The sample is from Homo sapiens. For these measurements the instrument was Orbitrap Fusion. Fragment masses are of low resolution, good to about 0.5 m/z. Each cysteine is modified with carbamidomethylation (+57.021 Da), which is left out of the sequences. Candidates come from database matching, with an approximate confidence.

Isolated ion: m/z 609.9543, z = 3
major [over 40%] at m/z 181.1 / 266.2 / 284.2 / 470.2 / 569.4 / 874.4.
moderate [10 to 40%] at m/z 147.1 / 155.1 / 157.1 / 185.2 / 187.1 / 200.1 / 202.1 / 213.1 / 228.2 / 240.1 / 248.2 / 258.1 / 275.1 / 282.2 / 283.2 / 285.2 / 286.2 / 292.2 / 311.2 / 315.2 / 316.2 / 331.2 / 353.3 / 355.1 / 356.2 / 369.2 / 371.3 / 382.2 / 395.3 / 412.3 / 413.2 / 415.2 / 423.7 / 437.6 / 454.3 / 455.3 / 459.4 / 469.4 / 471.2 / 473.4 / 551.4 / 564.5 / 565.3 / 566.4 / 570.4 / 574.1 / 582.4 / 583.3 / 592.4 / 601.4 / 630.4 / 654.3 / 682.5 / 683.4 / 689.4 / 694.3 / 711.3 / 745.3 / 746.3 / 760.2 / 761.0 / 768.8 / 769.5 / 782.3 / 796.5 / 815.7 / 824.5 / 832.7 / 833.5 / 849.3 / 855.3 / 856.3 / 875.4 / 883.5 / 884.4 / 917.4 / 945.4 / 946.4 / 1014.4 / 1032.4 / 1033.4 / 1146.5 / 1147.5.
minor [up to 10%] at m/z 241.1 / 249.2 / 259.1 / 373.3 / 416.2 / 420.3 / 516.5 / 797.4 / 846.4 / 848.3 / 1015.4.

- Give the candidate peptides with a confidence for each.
  YQGR[+10.0083]DDEASNLVGEEK[+8.0142] [confident]

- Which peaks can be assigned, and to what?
  155.1 → y1
258.1 → b4 2+
266.2 → y2-H2O
275.1 → b2-NH3
284.2 → y2
292.2 → b2
373.3 → b6 2+
413.2 → y3
470.2 → y4
471.2 → y4 13C
473.4 → b8 2+
569.4 → y5
570.4 → y5 13C
630.4 → b11 2+ or b5
682.5 → y6
683.4 → y6 13C
745.3 → b6
746.3 → b6 13C
796.5 → y7
797.4 → y7 13C
846.4 → a7
874.4 → b7
875.4 → b7 13C
883.5 → y8
884.4 → y8 13C
945.4 → b8
946.4 → b8 13C
1032.4 → b9
1033.4 → b9 13C
1146.5 → b10
1147.5 → b10 13C

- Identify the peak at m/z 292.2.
  That peak, m/z 292.2, is b2: the first 2 residues (YQ), charge 1+.

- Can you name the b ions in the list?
  b2, b4, b6, b7, b8, b9 and b10.